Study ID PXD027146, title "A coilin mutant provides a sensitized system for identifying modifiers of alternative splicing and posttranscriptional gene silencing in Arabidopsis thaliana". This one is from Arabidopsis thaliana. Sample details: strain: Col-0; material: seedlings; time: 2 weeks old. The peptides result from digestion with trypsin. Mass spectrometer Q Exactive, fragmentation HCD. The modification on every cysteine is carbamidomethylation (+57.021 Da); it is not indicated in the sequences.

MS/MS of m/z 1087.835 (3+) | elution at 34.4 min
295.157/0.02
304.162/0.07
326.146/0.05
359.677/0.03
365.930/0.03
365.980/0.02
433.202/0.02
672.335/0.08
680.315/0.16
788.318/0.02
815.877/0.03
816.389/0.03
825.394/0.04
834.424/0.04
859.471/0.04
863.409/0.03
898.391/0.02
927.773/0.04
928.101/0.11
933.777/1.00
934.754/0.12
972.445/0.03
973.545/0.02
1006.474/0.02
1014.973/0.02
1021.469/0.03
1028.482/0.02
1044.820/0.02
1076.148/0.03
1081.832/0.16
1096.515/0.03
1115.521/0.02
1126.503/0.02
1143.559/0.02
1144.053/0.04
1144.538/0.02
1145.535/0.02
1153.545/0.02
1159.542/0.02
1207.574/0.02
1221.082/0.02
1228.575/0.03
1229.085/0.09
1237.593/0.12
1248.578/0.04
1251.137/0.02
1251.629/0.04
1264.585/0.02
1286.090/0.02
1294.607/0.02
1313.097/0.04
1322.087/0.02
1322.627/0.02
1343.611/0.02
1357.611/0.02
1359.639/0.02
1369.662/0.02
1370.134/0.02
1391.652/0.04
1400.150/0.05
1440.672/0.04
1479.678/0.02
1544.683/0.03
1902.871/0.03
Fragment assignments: 304.16 y_2; 433.20 y_3; 295.16 y_4^2; 359.68 y_5^2; 1359.64 y_12; 680.32 y_12^2; 815.88 y_14^2; 1014.97 y_18^2; 1096.52 y_19^2; 1153.55 y_20^2; 1237.59 y_22^2; 1294.61 y_23^2; 1400.15 y_25^2; 1044.82 y_28^3; 788.32 b_7; 1902.87 b_17; 1479.68 b_27^2; 1228.58 y_11-NH3; 1006.47 y_18-NH3^2; 1144.54 y_20-H2O^2; 1229.09 y_22-NH3^2; 1286.09 y_23-NH3^2; 1391.65 y_25-NH3^2; 1081.83 prec-H2O^3; 326.15 PNN internal
Matches:
  EAFDPNNPANYGVIERDNVQGGGEEREER | strong, 90%
Modified residues: none; Elemental formula: C135H205N43O52; Theoretical neutral mass: 3260.4719 Da; Cleavages seen: 13 of 28; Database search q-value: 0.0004; Order not fixed by the main ion series: A2-D4, P5-N6, P8-A9, G12-E15, R16-D17, N18-E24, E28-R29